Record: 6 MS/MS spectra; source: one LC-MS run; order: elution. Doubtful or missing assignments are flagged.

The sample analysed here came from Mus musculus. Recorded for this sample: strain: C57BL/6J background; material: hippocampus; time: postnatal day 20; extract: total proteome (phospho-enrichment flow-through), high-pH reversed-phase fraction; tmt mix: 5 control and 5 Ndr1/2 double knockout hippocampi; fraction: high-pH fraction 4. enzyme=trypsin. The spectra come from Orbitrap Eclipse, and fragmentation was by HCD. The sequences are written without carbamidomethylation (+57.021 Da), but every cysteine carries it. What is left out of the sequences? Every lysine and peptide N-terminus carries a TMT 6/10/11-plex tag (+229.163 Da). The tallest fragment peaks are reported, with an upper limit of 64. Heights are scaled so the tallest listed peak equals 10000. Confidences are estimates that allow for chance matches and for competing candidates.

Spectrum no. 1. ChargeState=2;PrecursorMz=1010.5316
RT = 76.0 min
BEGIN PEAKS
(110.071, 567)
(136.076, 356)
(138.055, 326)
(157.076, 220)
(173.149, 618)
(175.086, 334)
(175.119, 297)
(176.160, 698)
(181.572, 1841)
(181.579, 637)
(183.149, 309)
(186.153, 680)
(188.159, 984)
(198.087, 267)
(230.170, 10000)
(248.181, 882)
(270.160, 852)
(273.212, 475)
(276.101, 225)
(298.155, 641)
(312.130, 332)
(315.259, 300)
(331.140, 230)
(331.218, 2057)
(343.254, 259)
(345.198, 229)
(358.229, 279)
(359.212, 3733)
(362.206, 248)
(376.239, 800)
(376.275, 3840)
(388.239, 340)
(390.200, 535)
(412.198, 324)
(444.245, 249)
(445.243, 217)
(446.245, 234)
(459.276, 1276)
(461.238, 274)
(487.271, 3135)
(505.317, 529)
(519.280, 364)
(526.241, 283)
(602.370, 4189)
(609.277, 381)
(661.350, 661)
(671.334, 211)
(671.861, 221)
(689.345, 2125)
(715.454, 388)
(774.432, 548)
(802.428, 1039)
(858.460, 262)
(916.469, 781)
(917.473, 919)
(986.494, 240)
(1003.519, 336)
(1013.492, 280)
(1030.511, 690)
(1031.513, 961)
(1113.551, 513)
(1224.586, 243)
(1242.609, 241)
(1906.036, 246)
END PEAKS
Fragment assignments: cleaved tag 230.170, int. M[+15.9949]Q 276.101, int. QW[+15.9949] 331.140, a1 331.218, b1 359.212, y1 376.275, a2 459.276, b2 487.271, y2 505.317, y3 602.370, a3 661.350, b3-H2O 671.334, b3 689.345, y4 715.454, a4 774.432, b4 802.428, b5 916.469, b6-NH3 1013.492, b6 1030.511, b7-CH4SO 1113.551
Interpretation: EQW[+15.9949]LNNM[+15.9949]QIPEK
Confidence: medium, 75%
Lower-ranked matches: none in contention
Neutral mass: 2019.049 Da

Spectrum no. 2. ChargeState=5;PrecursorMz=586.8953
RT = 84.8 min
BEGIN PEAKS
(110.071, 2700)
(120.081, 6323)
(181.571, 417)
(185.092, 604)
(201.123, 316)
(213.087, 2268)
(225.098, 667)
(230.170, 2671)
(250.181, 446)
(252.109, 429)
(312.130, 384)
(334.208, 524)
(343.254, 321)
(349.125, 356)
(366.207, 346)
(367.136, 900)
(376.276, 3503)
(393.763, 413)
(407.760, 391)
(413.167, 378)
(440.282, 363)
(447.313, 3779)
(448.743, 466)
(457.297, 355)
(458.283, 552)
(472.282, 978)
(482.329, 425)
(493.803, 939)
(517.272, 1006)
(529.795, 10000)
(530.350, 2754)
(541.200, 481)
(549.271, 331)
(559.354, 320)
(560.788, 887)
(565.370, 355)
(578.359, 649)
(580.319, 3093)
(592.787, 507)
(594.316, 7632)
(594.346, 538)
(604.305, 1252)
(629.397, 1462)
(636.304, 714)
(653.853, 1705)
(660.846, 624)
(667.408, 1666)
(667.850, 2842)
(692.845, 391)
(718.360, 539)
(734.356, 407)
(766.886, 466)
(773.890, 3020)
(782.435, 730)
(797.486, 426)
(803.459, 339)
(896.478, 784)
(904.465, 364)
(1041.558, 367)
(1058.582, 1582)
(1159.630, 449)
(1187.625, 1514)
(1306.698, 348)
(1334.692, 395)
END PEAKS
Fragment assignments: immonium H 110.071, immonium F 120.081, int. PD-CO 185.092, int. LS 201.123, int. PD 213.087, int. SH 225.098, cleaved tag 230.170, b2++ 250.181, int. NH 252.109, int. SSH 312.130, y4-CH4SO++ 334.208, b1 343.254, y4++ 366.207, int. HN[+0.9840]N 367.136, y1 376.276, b5++ 407.760, int. PAED 413.167, y2 447.313, b6++ 472.282, b2-NH3 482.329, y7-CH4SO++ 517.272, b7++ 529.795, y3-CH4SO 530.350, y7++ 549.271, y8-CH4SO++ 560.788, y8++ 592.787, b8++ 594.316, y3 594.346, y9-CH4SO++ 604.305, b3-NH3 629.397, y9++ 636.304, y10-CH4SO++ 660.846, y4-CH4SO 667.408, b9++ 667.850, y10++ 692.845, b11++ 773.890, b5-NH3 797.486, y6-CH4SO 896.478, b7-NH3 1041.558, b7 1058.582, a8 1159.630, b8 1187.625, a9 1306.698, b9 1334.692
Interpretation: LRFPAEDEFPDLSSHN[+0.9840]NHM[+15.9949]AK
Confidence: low, 55%
Lower-ranked matches: LRFPAEDEFPDLSSHNN[+0.9840]HM[+15.9949]AK, low, 40%
Neutral mass: 2929.440 Da

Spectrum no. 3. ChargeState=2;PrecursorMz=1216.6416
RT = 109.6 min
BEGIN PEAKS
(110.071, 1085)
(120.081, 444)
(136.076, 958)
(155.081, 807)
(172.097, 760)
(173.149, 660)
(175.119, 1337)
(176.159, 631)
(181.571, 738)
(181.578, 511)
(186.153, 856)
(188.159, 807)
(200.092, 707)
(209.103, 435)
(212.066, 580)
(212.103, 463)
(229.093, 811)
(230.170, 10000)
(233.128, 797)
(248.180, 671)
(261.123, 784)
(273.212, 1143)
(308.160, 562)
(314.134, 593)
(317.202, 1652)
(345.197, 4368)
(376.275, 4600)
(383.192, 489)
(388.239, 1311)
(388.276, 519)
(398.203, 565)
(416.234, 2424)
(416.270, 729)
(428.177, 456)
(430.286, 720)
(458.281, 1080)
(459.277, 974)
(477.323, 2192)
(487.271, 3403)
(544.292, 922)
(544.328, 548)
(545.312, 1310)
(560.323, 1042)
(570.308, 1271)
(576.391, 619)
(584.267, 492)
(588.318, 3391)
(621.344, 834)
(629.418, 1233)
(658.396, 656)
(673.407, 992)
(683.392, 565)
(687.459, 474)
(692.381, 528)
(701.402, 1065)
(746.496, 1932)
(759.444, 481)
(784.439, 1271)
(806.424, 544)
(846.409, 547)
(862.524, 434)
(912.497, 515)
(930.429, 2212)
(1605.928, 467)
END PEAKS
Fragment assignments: immonium F 120.081, immonium Y 136.076, cleaved tag 230.170, int. PY-CO 233.128, int. PY 261.123, a1 317.202, b1 345.197, y1 376.275, a2 388.239, b2 416.234, a3 459.277, y2 477.323, b3 487.271, a4 560.323, b4-H2O 570.308, y3 576.391, b4 588.318, a5 673.407, b5-H2O 683.392, b5 701.402, y5 746.496, b6-CH4SO 784.439, b7-CH4SO 912.497
Interpretation: DAATIM[+15.9949]QPYFTSN[+0.9840]GLVTK
Confidence: fairly high, 85%
Lower-ranked matches: none in contention
Mass error: -1.0 ppm | Share of listed intensity explained: 61% | Neutral mass: 2431.269 Da | Order not fixed by the main ion series: M6-N13, G14-L15

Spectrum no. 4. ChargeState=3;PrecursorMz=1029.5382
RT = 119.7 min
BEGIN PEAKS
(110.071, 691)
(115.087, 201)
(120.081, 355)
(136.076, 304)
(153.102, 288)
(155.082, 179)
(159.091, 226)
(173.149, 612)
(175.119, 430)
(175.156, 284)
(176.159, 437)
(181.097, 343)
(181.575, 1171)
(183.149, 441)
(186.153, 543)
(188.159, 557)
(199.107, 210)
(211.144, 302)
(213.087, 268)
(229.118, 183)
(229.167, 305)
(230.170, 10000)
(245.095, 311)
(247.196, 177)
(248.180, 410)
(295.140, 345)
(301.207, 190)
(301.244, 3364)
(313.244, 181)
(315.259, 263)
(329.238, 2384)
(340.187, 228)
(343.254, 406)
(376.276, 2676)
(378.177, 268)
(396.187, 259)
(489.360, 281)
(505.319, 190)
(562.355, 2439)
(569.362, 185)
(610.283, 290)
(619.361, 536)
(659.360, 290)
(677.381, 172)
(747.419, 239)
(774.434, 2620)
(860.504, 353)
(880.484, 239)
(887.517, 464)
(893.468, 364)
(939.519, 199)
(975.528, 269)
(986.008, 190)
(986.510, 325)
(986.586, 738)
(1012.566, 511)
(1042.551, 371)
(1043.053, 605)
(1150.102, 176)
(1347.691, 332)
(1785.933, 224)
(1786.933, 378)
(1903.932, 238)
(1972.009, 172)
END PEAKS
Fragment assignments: immonium W 159.091, cleaved tag 230.170, a1 301.244, b1 329.238, int. PIE 340.187, y1 376.276, y2 505.319, y4 619.361, y9++ 659.360, y5 747.419, y6 860.504, y13++ 893.468, y7 975.528, y15++ 986.008, y15++ iso1 986.510, y16++ 1042.551, y16++ iso1 1043.053, y13 1785.933, y13 iso1 1786.933
Interpretation: VPM[+15.9949]NTVDLGQPIEEWRDLQGGEK via the M+1 peak
Confidence: fairly high, 95%
Lower-ranked matches: none in contention
Share of listed intensity explained: 54% | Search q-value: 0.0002 | Neutral mass: 3085.593 Da (M+1 peak) | Order not fixed by the main ion series: P2-D7, G9-Q10, P11-E14, W15-R16

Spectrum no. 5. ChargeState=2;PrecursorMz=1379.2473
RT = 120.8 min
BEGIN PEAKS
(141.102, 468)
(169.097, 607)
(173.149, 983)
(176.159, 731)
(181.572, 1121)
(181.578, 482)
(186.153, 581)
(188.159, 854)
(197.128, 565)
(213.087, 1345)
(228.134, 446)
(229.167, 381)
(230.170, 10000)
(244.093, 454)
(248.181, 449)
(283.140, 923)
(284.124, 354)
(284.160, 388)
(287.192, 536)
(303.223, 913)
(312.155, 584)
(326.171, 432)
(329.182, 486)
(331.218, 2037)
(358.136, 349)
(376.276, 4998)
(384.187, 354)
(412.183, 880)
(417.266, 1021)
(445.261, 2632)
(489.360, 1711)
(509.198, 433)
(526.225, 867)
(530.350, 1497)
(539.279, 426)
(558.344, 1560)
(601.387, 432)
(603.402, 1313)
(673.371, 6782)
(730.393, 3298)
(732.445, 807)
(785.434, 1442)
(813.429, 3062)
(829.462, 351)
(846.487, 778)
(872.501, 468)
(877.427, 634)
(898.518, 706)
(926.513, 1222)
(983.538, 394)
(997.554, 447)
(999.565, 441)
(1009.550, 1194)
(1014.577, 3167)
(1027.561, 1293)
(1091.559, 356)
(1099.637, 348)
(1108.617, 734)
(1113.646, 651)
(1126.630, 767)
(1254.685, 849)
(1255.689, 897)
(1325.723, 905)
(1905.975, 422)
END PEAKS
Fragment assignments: int. PA-CO 141.102, int. PA 169.097, int. VP 197.128, int. PD 213.087, int. NL 228.134, cleaved tag 230.170, int. NE 244.093, int. PAN 283.140, a1 303.223, int. PDV 312.155, int. LPD 326.171, int. TVQ 329.182, b1 331.218, int. NEN 358.136, y1 376.276, int. PANE 412.183, a2 417.266, b2 445.261, y2 489.360, int. PANEN 526.225, a3 530.350, b3 558.344, y3 603.402, b4 673.371, b5 730.393, y4 732.445, b6-CH4SO 813.429, y5-NH3 829.462, y5 846.487, b6 877.427, b7-CH4SO 926.513, y7-NH3 997.554, y7 1014.577, b8-CH4SO 1027.561, b8 1091.559, y8 1113.646, b9-CH4SO 1126.630, b10-CH4SO 1254.685, b10-CH4SO iso1 1255.689, y10 1325.723
Interpretation: TNLDGM[+15.9949]ITVQLPDVPANENIK via the M+1 peak
Confidence: high, 99%
Lower-ranked matches: none in contention
Share of listed intensity explained: 81% | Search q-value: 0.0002 | Neutral mass: 2756.480 Da (M+1 peak) | Order not fixed by the main ion series: I7-T8, V9-L11, P12-D13, P15-A16

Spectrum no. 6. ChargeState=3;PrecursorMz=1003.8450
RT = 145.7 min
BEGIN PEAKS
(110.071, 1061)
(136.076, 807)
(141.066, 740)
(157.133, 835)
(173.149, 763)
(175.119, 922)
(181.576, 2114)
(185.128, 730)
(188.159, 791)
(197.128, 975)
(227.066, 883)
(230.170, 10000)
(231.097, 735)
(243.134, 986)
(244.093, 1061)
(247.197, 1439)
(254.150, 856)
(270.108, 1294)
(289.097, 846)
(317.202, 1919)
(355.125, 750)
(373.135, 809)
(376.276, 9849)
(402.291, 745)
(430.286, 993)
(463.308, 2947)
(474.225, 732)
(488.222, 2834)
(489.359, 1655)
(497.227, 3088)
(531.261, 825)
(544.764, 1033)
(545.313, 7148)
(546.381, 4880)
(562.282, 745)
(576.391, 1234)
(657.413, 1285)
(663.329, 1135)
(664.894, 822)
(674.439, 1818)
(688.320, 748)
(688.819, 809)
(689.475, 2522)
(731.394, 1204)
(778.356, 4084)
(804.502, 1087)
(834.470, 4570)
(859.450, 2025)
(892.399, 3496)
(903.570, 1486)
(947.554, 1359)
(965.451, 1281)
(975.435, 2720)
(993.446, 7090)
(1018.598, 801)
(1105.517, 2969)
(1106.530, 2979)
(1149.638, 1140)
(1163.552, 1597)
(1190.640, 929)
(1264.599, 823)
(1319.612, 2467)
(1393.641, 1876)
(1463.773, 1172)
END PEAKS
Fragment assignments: int. IA-CO 157.133, int. IA 185.128, cleaved tag 230.170, int. TE 231.097, int. EI 243.134, int. DQ 244.093, int. CQ 289.097, int. EDQ-H2O 355.125, int. EDQ 373.135, y1 376.276, y2 489.359, y3 546.381, b2 562.282, y4-NH3 657.413, b3 663.329, y4 674.439, b4 778.356, y5 834.470, b5 892.399, y6 947.554, a6 965.451, b6-H2O 975.435, b6 993.446, b7 1106.530, b8 1163.552, y8 1190.640, b9 1264.599, b10 1393.641
Interpretation: W[+31.9898]NTDNTLGTEIAIEDQICQGLK
Confidence: fairly high, 90%
Lower-ranked matches: none in contention
Mass error: -1.2 ppm | Share of listed intensity explained: 56% | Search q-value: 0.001 | Neutral mass: 3008.513 Da | Order not fixed by the main ion series: W1-N2, I11-E14, D15-Q16